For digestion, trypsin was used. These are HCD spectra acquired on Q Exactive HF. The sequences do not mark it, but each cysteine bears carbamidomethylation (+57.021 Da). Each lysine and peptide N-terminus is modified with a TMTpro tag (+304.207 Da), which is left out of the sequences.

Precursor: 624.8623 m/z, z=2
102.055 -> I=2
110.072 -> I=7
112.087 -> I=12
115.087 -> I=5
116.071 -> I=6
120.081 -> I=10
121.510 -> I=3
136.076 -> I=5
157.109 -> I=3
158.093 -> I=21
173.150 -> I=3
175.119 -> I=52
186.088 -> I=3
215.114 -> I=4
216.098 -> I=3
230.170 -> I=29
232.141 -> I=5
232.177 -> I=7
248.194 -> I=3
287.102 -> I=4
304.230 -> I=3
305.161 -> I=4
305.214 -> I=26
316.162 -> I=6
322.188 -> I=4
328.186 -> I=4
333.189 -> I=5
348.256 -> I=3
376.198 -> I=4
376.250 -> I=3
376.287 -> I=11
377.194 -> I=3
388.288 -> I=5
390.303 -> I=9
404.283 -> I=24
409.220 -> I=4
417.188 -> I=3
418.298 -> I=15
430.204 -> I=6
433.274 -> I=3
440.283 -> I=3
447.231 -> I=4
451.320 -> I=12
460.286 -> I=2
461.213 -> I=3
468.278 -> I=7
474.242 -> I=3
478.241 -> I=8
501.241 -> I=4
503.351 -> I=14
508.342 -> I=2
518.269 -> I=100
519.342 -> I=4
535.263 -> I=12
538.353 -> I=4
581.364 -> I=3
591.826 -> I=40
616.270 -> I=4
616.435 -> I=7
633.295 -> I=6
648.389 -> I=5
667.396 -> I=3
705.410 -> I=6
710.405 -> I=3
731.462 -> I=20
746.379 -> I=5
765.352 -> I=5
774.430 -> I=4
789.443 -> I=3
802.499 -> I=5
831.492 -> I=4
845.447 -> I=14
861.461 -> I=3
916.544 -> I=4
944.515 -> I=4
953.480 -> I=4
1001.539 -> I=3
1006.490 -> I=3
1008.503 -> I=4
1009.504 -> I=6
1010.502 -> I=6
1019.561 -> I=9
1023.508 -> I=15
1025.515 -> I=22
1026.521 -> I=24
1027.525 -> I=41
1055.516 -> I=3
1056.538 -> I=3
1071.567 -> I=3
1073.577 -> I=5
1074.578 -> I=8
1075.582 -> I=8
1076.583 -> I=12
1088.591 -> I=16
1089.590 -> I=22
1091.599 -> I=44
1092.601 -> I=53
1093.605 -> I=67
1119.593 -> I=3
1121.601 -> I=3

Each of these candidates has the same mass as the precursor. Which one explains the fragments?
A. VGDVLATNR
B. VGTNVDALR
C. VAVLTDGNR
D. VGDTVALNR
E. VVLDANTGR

VVLDANTGR, option E.

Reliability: very high, 99%
Identified fragments:
  175.12 y1
  232.14 y2
  333.19 y3
  447.23 y4
  518.27 y5
  633.30 y6
  746.38 y7
  845.45 y8
  404.28 b1
  503.35 b2
  616.44 b3
  731.46 b4
  802.50 b5
  916.54 b6
  157.11 y1-H2O
  158.09 y1-NH3
  215.11 y2-NH3
  316.16 y3-NH3
  430.20 y4-NH3
  501.24 y5-NH3
  616.27 y6-NH3
  376.29 a1
  328.19 internal VLD
  112.09 Imm-R-NH3
  305.21 cleaved tag